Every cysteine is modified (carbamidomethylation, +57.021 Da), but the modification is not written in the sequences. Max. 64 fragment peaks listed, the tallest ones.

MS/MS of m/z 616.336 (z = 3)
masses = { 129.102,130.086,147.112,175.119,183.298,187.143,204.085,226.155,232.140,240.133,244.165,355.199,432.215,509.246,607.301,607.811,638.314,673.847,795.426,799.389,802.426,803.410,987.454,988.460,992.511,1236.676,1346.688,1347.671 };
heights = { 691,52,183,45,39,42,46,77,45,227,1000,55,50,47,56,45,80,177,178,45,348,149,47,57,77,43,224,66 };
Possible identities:
  KEPEKPKEPEKPADPK (confidence 0.90)
PTMs: none | Molecular formula: C82H135N21O27 | Monoisotopic mass: 1845.9836 Da
What each peak is: y1-H2O 129.102, y1-NH3 130.086, y1 147.112, y2-H2O 226.155, b2-H2O 240.133, y2 244.165, b3 355.199, int PEKPAD 638.314, y14 2+ 795.426, b14 2+ 802.426, y9-H2O 992.511

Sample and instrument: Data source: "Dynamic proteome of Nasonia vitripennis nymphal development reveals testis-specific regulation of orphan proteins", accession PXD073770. The sample originates from Nasonia vitripennis. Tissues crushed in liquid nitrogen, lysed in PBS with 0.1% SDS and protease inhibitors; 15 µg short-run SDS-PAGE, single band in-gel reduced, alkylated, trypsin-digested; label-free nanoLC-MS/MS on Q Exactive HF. The enzyme used for digestion was trypsin. Spectra from Q Exactive HF.